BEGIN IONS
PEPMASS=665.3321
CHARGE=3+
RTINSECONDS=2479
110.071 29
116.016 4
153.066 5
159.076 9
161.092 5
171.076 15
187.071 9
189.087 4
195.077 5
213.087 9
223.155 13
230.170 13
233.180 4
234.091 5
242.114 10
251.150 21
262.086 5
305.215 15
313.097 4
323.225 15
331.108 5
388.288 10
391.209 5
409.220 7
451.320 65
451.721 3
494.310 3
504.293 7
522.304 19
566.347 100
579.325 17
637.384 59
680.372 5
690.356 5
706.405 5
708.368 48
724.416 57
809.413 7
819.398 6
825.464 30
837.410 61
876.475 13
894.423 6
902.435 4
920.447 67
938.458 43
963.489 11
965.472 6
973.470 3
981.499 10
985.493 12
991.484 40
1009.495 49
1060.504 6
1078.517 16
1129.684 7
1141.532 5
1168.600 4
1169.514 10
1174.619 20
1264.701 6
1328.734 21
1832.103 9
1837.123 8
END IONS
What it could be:
  HLGTLGEETAC[Carbamidomethyl]TSADK[TMTpro] (0.99)
PTMs: carbamidomethylation on C11 and a TMTpro tag on K16
Chemical formula: C76[13C]7H137N21[15N]2O31S
Intensity explained: 78%
Bond coverage: 13 of 15
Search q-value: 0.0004
Protein match: Myosin phosphatase Rho interacting protein (Mprip, A0A0G2JUR5)
Protein's organism: Rattus norvegicus
Order not fixed by the main ion series: H1-L2, G3-T4
Peak labels: 110.07 [immonium H], 159.08 [internal GT], 161.09 [internal TS-CO], 171.08 [internal TS-H2O], 187.07 [internal GE], 189.09 [internal TS], 223.16 [a2], 234.09 [internal C[Carbamidomethyl]T-CO], 251.15 [b2], 262.09 [internal C[Carbamidomethyl]T], 305.22 [intact tag], 391.21 [b4-H2O], 409.22 [b4], 451.32 [y1], 494.31 [a5], 504.29 [b5-H2O], 522.30 [b5], 566.35 [y2], 579.33 [b6], 637.38 [y3], 680.37 [a7], 690.36 [b7-H2O], 706.41 [y4-H2O], 708.37 [b7], 724.42 [y4], 809.41 [a8], 819.40 [b8-H2O], 825.46 [y5], 837.41 [b8], 920.45 [b9-H2O], 938.46 [b9], 981.50 [a10], 985.49 [y6], 991.48 [b10-H2O], 1009.50 [b10]

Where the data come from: The sample was taken from Rattus norvegicus. Sample details: material: hippocampus; time: young adult (8 weeks old at start); tmt mix: ethanol gavage and water gavage rats; fraction: 8. Proteins were subjected to digestion with trypsin. The instrument used was Q Exactive HF.